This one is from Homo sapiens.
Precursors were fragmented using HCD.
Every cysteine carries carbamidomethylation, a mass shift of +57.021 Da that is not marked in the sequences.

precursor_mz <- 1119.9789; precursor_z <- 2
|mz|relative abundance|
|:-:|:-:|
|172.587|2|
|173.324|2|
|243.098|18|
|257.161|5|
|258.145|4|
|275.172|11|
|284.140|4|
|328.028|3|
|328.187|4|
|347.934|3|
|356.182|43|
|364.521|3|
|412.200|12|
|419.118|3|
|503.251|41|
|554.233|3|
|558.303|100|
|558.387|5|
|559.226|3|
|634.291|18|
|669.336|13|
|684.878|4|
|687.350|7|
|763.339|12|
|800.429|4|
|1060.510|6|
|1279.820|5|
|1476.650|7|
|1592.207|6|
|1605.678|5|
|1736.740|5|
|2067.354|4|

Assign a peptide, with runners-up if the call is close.
(ac)-AELFMECEEEELEPWQK (confidence 99%)

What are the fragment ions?
243.10,b2+
257.16,y2-H2O+
258.15,y2-NH3+
275.17,y2+
284.14,internal PW
328.19,a3+
356.18,b3+
412.20,internal PWQ
503.25,b4+
558.30,y4+
634.29,b5+
669.34,y5-H2O+
687.35,y5+
763.34,b6+
800.43,y6+
1476.65,y11+
1605.68,y12+
1736.74,y13+

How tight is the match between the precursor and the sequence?
Taking 1119.9821 as the calculated m/z, the error equals -2.9 ppm.

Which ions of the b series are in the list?
b2, b3, b4, b5 and b6.